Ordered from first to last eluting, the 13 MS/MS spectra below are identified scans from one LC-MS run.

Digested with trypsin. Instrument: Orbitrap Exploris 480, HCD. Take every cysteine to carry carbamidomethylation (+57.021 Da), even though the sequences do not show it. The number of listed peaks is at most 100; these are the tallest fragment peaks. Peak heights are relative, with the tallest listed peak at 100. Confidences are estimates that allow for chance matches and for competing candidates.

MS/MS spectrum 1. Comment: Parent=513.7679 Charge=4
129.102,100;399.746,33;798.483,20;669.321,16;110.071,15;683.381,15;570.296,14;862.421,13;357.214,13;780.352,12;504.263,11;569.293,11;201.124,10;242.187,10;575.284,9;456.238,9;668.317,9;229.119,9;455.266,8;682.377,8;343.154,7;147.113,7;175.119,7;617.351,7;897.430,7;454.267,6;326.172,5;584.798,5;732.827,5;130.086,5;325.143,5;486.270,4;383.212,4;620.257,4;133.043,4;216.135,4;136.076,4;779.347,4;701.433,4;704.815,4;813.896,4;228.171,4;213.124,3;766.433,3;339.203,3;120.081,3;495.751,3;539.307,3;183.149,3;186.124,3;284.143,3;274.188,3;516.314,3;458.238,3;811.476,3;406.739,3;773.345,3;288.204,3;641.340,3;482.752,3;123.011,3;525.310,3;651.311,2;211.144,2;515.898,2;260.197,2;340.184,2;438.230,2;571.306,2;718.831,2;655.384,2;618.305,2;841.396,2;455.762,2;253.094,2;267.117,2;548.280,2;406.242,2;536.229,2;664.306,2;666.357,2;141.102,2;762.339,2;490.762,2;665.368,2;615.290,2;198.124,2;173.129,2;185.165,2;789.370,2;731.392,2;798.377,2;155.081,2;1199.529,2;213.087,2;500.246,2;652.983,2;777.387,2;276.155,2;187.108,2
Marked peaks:
ion	m/z
y1	147.11
y2	260.20
y4	525.31
y10++	584.80
y15++	813.90
y16++	862.42
y16+++	575.28
b2	201.12
b13++	641.34
y1-H2O	129.10
y1-NH3	130.09
y2-H2O	242.19
y8-NH3++	504.26
a2	173.13
Imm-H	110.07
Imm-C(cam)	133.04
Likeliest peptide: ISKPGGCAIGSRPMDQHIK, probability 0.90
PTMs: only the fixed ones
Calculated mass: 2051.0404 Da
Precursor mass error: +1.0 ppm
Cleavages seen: 8 of 18
Neutral mass: 2051.042 Da
Stretches of unproven order: I1-S2, G5-I9, G10-P13, M14-D15, Q16-H17

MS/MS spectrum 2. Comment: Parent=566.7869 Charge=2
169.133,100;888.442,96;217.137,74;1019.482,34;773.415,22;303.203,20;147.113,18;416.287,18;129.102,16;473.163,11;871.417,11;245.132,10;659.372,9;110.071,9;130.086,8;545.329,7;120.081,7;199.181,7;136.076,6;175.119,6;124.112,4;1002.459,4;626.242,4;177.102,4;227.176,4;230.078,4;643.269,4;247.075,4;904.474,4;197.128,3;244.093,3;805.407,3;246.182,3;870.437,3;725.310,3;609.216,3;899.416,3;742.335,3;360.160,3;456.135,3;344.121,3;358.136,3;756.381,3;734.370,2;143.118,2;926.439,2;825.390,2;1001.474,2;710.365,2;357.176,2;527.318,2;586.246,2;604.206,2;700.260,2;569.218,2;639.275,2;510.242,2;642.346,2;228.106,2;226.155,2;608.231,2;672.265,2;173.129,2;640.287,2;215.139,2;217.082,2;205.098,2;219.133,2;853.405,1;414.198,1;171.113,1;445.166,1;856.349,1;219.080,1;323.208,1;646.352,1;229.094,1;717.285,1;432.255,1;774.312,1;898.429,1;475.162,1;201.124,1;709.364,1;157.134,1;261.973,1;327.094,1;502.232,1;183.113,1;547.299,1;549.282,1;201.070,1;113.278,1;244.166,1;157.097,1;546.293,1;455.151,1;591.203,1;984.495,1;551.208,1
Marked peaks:
ion	m/z
y1	147.11
y2	246.18
y3	303.20
y4	416.29
y5	545.33
y6	659.37
y7	773.42
y8	888.44
y9	1019.48
y9++	510.24
b2	245.13
b3	360.16
b6	717.29
y1-H2O	129.10
y1-NH3	130.09
y5-H2O	527.32
y6-NH3	642.35
y8-H2O	870.44
y8-NH3	871.42
y9-H2O	1001.47
y9-NH3	1002.46
b6-NH3	700.26
a2	217.14
LG-CO internal	143.12
GV internal	157.10
LG internal	171.11
MD-CO internal	219.08
NN internal	229.09
DN internal	230.08
NE internal	244.09
MD internal	247.08
DNN internal	344.12
NEL internal	357.18
NNE internal	358.14
NELG internal	414.20
DNNE internal	473.16
MDNN internal	475.16
Likeliest peptide: LMDNNELGVK, probability 0.99
PTMs: none
Calculated mass: 1131.5594 Da
Precursor mass error: -0.1 ppm
Cleavages seen: 9 of 9
Neutral mass: 1131.559 Da
Stretches of unproven order: none

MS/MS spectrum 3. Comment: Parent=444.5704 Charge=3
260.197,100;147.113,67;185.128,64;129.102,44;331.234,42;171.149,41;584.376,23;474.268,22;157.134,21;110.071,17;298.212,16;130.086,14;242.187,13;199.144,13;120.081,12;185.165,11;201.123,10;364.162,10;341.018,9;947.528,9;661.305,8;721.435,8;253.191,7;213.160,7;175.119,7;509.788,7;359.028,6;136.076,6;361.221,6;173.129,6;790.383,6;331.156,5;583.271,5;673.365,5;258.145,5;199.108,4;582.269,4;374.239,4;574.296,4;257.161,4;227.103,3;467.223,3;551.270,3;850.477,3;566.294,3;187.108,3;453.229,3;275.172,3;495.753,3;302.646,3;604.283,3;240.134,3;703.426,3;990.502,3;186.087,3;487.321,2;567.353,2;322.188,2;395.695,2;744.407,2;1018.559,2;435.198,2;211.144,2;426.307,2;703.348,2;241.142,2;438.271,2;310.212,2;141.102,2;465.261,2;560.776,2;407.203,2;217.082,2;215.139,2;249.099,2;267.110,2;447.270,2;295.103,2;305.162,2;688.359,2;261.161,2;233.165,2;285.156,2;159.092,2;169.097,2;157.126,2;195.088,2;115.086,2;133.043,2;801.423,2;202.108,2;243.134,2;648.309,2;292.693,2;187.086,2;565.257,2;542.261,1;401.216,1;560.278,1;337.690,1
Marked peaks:
ion	m/z
y1	147.11
y5	566.29
y6	703.35
y7	790.38
y7++	395.70
y9	990.50
y9++	495.75
y10++	560.28
b2	213.16
y1-H2O	129.10
y1-NH3	130.09
y4-H2O	401.22
y10-H2O++	551.27
a2	185.17
Imm-H	110.07
Imm-F	120.08
y10++ M+1	560.78
Likeliest peptide: VLESLSHFNGTK, probability 0.99
PTMs: none
Calculated mass: 1330.6881 Da
Precursor mass error: +0.9 ppm
Cleavages seen: 6 of 11
Neutral mass: 1330.689 Da
Stretches of unproven order: V1-L2, S4-L5, F8-T11

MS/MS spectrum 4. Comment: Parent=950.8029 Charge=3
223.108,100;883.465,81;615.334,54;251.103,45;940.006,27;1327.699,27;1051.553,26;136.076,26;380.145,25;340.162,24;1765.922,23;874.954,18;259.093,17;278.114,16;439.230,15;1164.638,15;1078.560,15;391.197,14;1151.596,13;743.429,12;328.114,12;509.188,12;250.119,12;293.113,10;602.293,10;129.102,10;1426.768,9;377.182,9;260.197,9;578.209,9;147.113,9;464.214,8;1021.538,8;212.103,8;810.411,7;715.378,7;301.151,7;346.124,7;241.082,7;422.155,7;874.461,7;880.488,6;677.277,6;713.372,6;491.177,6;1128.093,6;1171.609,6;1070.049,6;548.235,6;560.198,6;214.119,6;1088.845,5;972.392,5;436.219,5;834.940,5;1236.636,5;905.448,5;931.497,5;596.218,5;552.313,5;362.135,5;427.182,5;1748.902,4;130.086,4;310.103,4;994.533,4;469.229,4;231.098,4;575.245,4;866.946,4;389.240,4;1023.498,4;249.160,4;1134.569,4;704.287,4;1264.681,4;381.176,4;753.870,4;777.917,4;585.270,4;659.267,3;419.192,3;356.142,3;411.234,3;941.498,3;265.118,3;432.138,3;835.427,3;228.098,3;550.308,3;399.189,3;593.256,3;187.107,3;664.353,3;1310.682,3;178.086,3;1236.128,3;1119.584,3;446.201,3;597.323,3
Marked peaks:
ion	m/z
y1	147.11
y2	260.20
y3	389.24
y5	615.33
y6	743.43
y7	880.49
y8	994.53
y9	1051.55
y10	1164.64
y11	1327.70
y11++	664.35
y12	1426.77
y13++	777.92
y14++	834.94
y15	1765.92
y15++	883.47
y16++	940.01
y17++	1021.54
y18++	1078.56
y19++	1128.09
y20++	1171.61
y21++	1236.13
b2	251.10
b3	380.15
b4	509.19
b5	596.22
b8	972.39
y1-H2O	129.10
y1-NH3	130.09
y5-H2O	597.32
y11-NH3	1310.68
y15-NH3	1748.90
y15-H2O++	874.46
y15-NH3++	874.95
y16-NH3++	931.50
y18-NH3++	1070.05
y19-NH3++	1119.58
b3-H2O	362.14
b4-H2O	491.18
b5-H2O	578.21
b6-H2O	677.28
a2	223.11
SV internal	187.11
PN internal	212.10
VN internal	214.12
EE-CO internal	231.10
EE-H2O internal	241.08
NY-CO internal	250.12
EE internal	259.09
YE-CO internal	265.12
NY internal	278.11
YE internal	293.11
SVN internal	301.15
EES-H2O internal	328.11
PNQ internal	340.16
EES internal	346.12
PEE internal	356.14
VNY internal	377.18
NYL internal	391.20
YEE internal	422.16
PNQV internal	439.23
SVNY internal	464.21
PEEL internal	469.23
PNQVY internal	602.29
PNQVYI internal	715.38
Imm-Y	136.08
y21++ M+1	1236.64
Likeliest peptide: SYEESVNYLPNQVYIGNHKPEELK, probability 0.99
PTMs: none
Calculated mass: 2849.3872 Da
Precursor mass error: -0.1 ppm
Cleavages seen: 21 of 23
Neutral mass: 2849.387 Da
Stretches of unproven order: S1-Y2, P20-E21

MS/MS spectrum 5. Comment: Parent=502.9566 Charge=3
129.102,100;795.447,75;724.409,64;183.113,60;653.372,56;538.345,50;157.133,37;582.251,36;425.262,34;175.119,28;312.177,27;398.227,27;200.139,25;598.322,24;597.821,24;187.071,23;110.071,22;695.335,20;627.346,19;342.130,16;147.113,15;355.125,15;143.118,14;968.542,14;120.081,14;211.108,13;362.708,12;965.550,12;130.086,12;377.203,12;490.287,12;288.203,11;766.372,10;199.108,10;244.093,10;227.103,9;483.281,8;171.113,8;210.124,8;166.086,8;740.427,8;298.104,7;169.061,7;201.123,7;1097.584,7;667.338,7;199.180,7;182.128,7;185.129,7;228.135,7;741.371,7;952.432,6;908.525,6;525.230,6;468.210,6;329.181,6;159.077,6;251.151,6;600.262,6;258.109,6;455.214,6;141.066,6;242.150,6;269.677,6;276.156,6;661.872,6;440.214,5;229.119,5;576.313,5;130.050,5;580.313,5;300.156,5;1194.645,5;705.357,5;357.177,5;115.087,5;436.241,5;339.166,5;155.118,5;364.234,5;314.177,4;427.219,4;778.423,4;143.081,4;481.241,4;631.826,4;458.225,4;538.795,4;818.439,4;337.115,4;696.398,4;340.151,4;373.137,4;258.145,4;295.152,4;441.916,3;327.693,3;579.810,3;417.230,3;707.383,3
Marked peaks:
ion	m/z
y1	147.11
y2	276.16
y3	377.20
y4	490.29
y5	627.35
y5++	314.18
y6	740.43
y8	968.54
y9	1097.58
y10	1194.65
y10++	597.82
y11++	661.87
b2	185.13
y1-H2O	129.10
y1-NH3	130.09
y2-H2O	258.15
a2	157.13
Imm-H	110.07
y10++ M+1	598.32
Likeliest peptide: AIKPEDILHLTEK, probability 0.99
PTMs: none
Calculated mass: 1505.8453 Da
Precursor mass error: +1.7 ppm
Cleavages seen: 10 of 12
Neutral mass: 1505.848 Da
Stretches of unproven order: A1-I2, D6-I7

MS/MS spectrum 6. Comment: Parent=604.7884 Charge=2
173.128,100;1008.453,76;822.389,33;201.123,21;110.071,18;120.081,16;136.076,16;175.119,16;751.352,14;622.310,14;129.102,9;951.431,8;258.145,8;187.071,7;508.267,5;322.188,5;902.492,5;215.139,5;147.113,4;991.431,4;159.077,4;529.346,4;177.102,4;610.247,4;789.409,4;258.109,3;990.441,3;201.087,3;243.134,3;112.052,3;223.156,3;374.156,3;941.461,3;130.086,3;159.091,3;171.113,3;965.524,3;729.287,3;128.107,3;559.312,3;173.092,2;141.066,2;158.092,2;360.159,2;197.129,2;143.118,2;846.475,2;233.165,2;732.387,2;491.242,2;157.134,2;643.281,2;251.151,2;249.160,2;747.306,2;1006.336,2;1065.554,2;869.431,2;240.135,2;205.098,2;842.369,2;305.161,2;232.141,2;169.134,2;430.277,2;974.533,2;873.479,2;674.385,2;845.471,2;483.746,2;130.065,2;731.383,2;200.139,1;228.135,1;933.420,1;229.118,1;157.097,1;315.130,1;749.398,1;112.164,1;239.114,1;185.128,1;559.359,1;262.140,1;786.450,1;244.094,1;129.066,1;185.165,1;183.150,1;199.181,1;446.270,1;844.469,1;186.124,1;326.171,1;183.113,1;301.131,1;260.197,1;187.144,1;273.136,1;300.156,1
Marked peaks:
ion	m/z
y1	175.12
y2	322.19
y3	508.27
y4	622.31
y5	751.35
y6	822.39
y7	951.43
y8	1008.45
b2	201.12
b3	258.15
y1-NH3	158.09
y2-NH3	305.16
y3-NH3	491.24
y7-H2O	933.42
y8-H2O	990.44
y8-NH3	991.43
b2-H2O	183.11
b3-H2O	240.14
a2	173.13
LG-CO internal	143.12
GE-CO internal	159.08
LG internal	171.11
EA-CO internal	173.09
GE internal	187.07
EA internal	201.09
EN internal	244.09
GEA internal	258.11
NW-CO internal	273.14
LGE internal	300.16
NW internal	301.13
AEN internal	315.13
Imm-F	120.08
Imm-W	159.09
Likeliest peptide: SLGEAENWFR, probability 0.99
PTMs: none
Calculated mass: 1207.5622 Da
Precursor mass error: +0.1 ppm
Cleavages seen: 8 of 9
Neutral mass: 1207.562 Da
Stretches of unproven order: S1-L2
Likely interfering peptide: HIEDDHYIDDLLSAR (3+, m/z 604.62): b2 251.15, y4 446.27, y5 559.36, b5 610.25, y6 674.39, b6 747.31, y7 789.41, y8 902.49, y9 1065.55

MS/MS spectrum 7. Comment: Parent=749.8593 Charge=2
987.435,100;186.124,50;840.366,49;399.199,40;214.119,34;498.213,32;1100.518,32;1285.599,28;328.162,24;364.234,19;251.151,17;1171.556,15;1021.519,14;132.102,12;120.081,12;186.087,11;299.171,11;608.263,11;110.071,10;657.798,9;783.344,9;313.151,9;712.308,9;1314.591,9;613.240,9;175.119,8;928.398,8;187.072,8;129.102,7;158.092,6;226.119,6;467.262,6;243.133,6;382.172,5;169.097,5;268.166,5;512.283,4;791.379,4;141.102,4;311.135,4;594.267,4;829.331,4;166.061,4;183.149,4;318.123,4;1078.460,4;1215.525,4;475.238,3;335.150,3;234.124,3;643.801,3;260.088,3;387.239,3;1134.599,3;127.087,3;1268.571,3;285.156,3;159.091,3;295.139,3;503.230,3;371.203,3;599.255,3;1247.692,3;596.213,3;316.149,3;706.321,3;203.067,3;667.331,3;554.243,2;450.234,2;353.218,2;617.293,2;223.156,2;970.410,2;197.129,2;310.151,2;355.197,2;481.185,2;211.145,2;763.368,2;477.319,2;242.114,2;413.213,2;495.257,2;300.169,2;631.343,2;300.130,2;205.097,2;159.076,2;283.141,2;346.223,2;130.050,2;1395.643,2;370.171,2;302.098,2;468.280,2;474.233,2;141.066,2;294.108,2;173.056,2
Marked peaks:
ion	m/z
y1	175.12
y2	335.15
y3	498.21
y4	613.24
y5	712.31
y6	783.34
y7	840.37
y8	987.44
y9	1100.52
y10	1171.56
y11	1285.60
b2	214.12
b3	328.16
b4	399.20
b5	512.28
y1-NH3	158.09
y2-NH3	318.12
y3-NH3	481.19
y4-NH3	596.21
y8-NH3	970.41
y11-NH3	1268.57
b3-H2O	310.15
b3-NH3	311.14
b4-NH3	382.17
b5-NH3	495.26
a2	186.12
a3	300.17
a4	371.20
NA internal	186.09
FG internal	205.10
VNA internal	285.16
NAI internal	299.17
Imm-F	120.08
Likeliest peptide: NVNAIFGAVDYCR, probability 0.99
PTMs: only the fixed ones
Calculated mass: 1497.7034 Da
Precursor mass error: +0.4 ppm
Cleavages seen: 11 of 12
Neutral mass: 1497.704 Da
Stretches of unproven order: N1-V2
Likely interfering peptide: LHLIPSGILYEDK (2+, m/z 749.42): b2 251.15, b3 364.23, b4 477.32, y4 554.24, y5 667.33, y9 1021.52, y10 1134.60, y11 1247.69

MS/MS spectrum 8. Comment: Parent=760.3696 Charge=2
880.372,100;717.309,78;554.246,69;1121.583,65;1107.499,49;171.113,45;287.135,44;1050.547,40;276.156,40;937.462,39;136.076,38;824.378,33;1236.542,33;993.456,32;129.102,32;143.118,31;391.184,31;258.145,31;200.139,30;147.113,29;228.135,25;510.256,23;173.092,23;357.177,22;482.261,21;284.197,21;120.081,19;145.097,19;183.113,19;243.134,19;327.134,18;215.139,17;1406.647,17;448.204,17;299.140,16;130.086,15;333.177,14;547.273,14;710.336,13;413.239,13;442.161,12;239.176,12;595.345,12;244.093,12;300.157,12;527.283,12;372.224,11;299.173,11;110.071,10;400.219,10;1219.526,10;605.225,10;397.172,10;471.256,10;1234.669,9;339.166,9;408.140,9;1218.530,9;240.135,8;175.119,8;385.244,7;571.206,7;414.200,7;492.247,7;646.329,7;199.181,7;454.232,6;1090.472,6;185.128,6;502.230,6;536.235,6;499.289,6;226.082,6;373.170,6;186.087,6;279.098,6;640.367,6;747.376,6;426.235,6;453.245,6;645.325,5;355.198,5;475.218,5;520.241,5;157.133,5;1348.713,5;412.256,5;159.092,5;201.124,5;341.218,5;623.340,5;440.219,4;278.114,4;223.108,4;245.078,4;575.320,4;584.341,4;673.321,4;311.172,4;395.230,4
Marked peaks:
ion	m/z
y1	147.11
y2	276.16
y3	391.18
y4	554.25
y5	717.31
y6	880.37
y7	993.46
y8	1107.50
y9	1236.54
y11	1406.65
b2	171.11
b3	284.20
b4	413.24
b5	527.28
b6	640.37
y1-H2O	129.10
y1-NH3	130.09
y2-H2O	258.15
y3-H2O	373.17
y4-H2O	536.24
y8-NH3	1090.47
y9-H2O	1218.53
y9-NH3	1219.53
b4-H2O	395.23
b5-NH3	510.26
b6-NH3	623.34
a2	143.12
a4	385.24
a5	499.29
NL-CO internal	200.14
LE-CO internal	215.14
EN-H2O internal	226.08
NL internal	228.14
LE internal	243.13
EN internal	244.09
DE internal	245.08
YD internal	279.10
YY-CO internal	299.14
GLE internal	300.16
YY internal	327.13
LEN-H2O internal	339.17
LEN internal	357.18
YDE internal	408.14
GLEN internal	414.20
LYY internal	440.22
YYD internal	442.16
ENLY internal	520.24
YYDE internal	571.21
YYYD internal	605.23
Imm-Y	136.08
Likeliest peptide: LGLENLYYYDEK, probability 0.99
PTMs: none
Calculated mass: 1518.7242 Da
Precursor mass error: +0.3 ppm
Cleavages seen: 11 of 11
Neutral mass: 1518.725 Da
Stretches of unproven order: none

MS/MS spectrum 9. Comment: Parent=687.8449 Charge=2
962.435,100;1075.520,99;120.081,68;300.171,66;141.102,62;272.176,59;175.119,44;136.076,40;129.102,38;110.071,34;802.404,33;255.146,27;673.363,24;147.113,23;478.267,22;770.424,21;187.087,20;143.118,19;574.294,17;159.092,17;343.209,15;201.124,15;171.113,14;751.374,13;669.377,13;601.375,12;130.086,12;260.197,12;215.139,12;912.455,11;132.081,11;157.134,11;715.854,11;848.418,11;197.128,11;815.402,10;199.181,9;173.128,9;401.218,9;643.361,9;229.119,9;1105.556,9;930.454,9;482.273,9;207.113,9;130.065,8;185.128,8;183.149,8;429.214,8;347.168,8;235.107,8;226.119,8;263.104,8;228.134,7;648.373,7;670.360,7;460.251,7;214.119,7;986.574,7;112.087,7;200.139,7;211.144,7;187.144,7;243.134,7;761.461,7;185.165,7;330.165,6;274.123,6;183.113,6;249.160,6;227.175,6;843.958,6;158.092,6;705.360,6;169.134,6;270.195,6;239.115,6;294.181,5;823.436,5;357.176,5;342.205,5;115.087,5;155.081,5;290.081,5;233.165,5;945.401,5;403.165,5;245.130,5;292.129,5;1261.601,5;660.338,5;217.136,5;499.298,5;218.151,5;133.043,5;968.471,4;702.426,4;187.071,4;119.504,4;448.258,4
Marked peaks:
ion	m/z
y1	175.12
y3	347.17
y4	460.25
y5	574.29
y6	673.36
y7	802.40
y8	962.44
y9	1075.52
y10	1261.60
b2	300.17
y1-NH3	158.09
y8-NH3	945.40
a2	272.18
ICE internal	403.17
Imm-R-NH3	112.09
Imm-C(cam)	133.04
Imm-W	159.09
Likeliest peptide: LWICEVNLGDR, probability 0.99
PTMs: only the fixed ones
Calculated mass: 1373.6762 Da
Precursor mass error: -0.7 ppm
Cleavages seen: 9 of 10
Neutral mass: 1373.675 Da
Stretches of unproven order: G9-D10

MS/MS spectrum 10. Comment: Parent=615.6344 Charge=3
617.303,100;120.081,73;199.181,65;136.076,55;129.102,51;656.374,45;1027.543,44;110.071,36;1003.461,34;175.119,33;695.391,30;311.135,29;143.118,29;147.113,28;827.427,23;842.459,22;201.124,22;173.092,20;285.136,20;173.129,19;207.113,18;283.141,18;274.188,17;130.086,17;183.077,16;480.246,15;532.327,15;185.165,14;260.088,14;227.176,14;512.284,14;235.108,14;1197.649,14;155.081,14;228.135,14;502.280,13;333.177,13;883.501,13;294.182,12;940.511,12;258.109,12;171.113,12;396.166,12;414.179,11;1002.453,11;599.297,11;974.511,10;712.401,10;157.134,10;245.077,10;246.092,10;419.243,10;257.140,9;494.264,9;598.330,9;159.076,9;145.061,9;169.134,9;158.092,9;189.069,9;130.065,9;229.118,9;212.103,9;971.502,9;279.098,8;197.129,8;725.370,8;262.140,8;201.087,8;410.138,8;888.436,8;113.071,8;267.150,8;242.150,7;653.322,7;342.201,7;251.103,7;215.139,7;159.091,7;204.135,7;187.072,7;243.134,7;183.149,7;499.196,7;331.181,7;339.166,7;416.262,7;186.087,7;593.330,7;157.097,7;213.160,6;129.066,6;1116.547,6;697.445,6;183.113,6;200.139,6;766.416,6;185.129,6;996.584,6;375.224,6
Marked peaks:
ion	m/z
y1	147.11
y2	262.14
y3	375.22
y4	512.28
y6	712.40
y7	827.43
y8	940.51
y9	1027.54
y11	1197.65
b2	201.09
b3	258.11
y1-H2O	129.10
y1-NH3	130.09
b2-H2O	183.08
b4-H2O	311.14
b6-H2O	499.20
a2	173.09
GMG internal	246.09
Imm-H	110.07
Likeliest peptide: EAGAMGMGISLDSLHIDK, probability 0.99
PTMs: none
Calculated mass: 1843.8808 Da
Precursor mass error: +0.3 ppm
Cleavages seen: 11 of 17
Neutral mass: 1843.881 Da
Stretches of unproven order: E1-A2, A4-M7, G8-I9, S13-L14

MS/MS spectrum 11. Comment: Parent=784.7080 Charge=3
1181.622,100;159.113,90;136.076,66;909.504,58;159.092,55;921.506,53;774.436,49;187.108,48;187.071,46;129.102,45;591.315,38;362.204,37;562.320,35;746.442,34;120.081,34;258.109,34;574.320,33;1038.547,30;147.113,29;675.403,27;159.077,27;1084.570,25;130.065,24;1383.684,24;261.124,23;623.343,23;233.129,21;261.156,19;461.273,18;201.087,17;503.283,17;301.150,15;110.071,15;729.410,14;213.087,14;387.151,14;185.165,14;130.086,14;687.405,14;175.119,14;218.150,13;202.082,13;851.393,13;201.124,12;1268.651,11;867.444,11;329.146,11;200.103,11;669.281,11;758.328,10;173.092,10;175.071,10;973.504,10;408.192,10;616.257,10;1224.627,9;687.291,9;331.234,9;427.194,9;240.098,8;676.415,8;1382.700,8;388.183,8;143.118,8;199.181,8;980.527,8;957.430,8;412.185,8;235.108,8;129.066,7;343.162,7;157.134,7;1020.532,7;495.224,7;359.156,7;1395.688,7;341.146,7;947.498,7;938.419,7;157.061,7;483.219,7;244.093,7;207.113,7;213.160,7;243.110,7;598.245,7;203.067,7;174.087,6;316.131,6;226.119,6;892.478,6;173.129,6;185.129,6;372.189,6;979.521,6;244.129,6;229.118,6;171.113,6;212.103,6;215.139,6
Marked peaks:
ion	m/z
y1	147.11
y2	261.16
y3	362.20
y4	461.27
y5	562.32
y6	675.40
y7	746.44
y8	909.50
y9	1038.55
y10	1224.63
y12	1395.69
b2	187.07
b3	258.11
b4	387.15
b6	616.26
b7	687.29
b8	758.33
b10	957.43
y1-H2O	129.10
y1-NH3	130.09
y2-NH3	244.13
y3-NH3++	173.09
y7-NH3	729.41
y8-NH3	892.48
y9-H2O	1020.53
b3-H2O	240.10
b6-H2O	598.25
b7-H2O	669.28
a2	159.08
a4	359.16
AGN internal	243.11
QTA internal	301.15
AEQ internal	329.15
QTAA internal	372.19
Imm-Y	136.08
Imm-W	159.09
Likeliest peptide: DAAEQTAAQAGNWEYALTVTNK, probability 0.99
PTMs: none
Calculated mass: 2351.1030 Da
Precursor mass error: -0.3 ppm
Cleavages seen: 17 of 21
Neutral mass: 2351.102 Da
Stretches of unproven order: D1-A2, Q5-T6, Q9-A10, G11-N12

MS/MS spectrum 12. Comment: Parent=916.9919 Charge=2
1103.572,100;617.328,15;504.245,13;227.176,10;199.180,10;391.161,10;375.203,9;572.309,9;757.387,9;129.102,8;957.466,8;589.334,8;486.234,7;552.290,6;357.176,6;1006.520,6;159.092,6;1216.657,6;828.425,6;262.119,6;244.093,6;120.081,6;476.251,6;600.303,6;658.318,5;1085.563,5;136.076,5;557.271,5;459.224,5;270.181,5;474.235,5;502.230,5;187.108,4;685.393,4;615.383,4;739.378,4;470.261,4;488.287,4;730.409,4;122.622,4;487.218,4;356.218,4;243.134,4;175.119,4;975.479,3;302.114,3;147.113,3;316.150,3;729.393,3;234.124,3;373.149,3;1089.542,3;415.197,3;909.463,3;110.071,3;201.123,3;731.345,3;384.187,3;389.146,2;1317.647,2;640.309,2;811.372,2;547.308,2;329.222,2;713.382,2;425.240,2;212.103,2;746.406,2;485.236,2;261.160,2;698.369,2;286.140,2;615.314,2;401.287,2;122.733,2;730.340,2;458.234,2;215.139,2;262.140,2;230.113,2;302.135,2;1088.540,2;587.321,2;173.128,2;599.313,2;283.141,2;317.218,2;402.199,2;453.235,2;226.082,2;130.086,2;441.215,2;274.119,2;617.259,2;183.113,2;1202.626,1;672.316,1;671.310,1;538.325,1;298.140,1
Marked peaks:
ion	m/z
y1	147.11
y5	547.31
y7	746.41
y8	909.46
y9	1006.52
y10	1103.57
y10++	552.29
y11	1216.66
b2	227.18
b3	356.22
b4	470.26
b5	617.33
b6	730.41
y1-H2O	129.10
y1-NH3	130.09
y10-H2O	1085.56
b4-NH3	453.24
b5-H2O	599.31
b5-NH3	600.30
b6-NH3	713.38
a2	199.18
a5	589.33
TV-CO internal	173.13
TV-H2O internal	183.11
TV internal	201.12
LE-CO internal	215.14
EN-H2O internal	226.08
NF-CO internal	234.12
LE internal	243.13
EN internal	244.09
FI internal	261.16
NF internal	262.12
LEN internal	357.18
ENF-H2O internal	373.15
NFI internal	375.20
ENF internal	391.16
PPYQ internal	486.23
LENF internal	504.25
PPYQA internal	557.27
PPYQAT internal	658.32
Imm-F	120.08
Imm-Y	136.08
Likeliest peptide: ILENFIPPYQATVAEK, probability 0.99
PTMs: none
Calculated mass: 1831.9720 Da
Precursor mass error: -1.5 ppm
Cleavages seen: 10 of 15
Neutral mass: 1831.969 Da
Stretches of unproven order: Q10-A11, T12-E15

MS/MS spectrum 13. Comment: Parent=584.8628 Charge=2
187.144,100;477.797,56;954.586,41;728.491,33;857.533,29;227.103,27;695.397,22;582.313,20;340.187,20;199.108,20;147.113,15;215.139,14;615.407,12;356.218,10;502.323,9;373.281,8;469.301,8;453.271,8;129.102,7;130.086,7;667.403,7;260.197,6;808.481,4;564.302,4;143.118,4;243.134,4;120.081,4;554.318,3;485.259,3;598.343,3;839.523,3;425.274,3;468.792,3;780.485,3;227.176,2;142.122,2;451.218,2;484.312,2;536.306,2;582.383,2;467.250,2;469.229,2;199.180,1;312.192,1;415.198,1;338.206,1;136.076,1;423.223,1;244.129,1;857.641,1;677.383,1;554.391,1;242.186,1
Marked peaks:
ion	m/z
y1	147.11
y2	260.20
y3	373.28
y4	502.32
y5	615.41
y6	728.49
y7	857.53
y8	954.59
y8++	477.80
b2	215.14
b3	312.19
b5	554.32
b6	667.40
y1-H2O	129.10
y1-NH3	130.09
y2-H2O	242.19
y4-H2O	484.31
y7-H2O	839.52
y8-H2O++	468.79
b4-H2O	423.22
b5-H2O	536.31
a2	187.14
PE-CO internal	199.11
LL-CO internal	199.18
PE internal	227.10
LL internal	227.18
EL internal	243.13
ELL-H2O internal	338.21
LPE internal	340.19
ELL internal	356.22
LPEL internal	453.27
LLEL internal	469.30
ELLE internal	485.26
PELLE internal	582.31
PELLEL internal	695.40
Likeliest peptide: TLPELLELLK, probability 0.99
PTMs: none
Calculated mass: 1167.7115 Da
Precursor mass error: -0.4 ppm
Cleavages seen: 8 of 9
Neutral mass: 1167.711 Da
Stretches of unproven order: T1-L2